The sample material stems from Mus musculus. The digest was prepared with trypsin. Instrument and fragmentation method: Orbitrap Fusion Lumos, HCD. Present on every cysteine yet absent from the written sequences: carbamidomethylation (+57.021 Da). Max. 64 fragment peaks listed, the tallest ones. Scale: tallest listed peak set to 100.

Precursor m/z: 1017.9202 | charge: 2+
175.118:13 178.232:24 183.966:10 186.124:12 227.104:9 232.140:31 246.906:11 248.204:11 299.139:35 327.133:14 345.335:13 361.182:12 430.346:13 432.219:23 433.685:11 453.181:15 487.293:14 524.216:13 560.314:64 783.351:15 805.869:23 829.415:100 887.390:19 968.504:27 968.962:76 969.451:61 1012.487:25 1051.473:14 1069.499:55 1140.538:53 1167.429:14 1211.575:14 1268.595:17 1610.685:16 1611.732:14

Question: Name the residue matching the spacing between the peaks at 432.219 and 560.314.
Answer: Gap of 128.095 observed, consistent with residue mass 128.095 for lysine (K).

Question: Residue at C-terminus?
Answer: Arginine, written R.

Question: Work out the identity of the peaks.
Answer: 175.118: y_1+ | 232.140: y_2+ | 299.139: a_2+ | 327.133: b_2+ | 361.182: y_3+ | 432.219: y_4+ | 560.314: y_5+ | 805.869: y_21-H3PO4++ | 829.415: y_8+ | 887.390: y_22-H3PO4++ | 1012.487: y_11-H3PO4+ | 1069.499: y_12-H3PO4+ | 1140.538: y_13-H3PO4+ | 1211.575: y_14-H3PO4+ | 1268.595: y_15-H3PO4+

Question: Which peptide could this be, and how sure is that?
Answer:
* YYGGGGGGGAAGGGS[+79.9663]PGDKAEGR (99%)

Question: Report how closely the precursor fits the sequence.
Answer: Theory gives m/z 1017.9187; the error is then +1.5 ppm.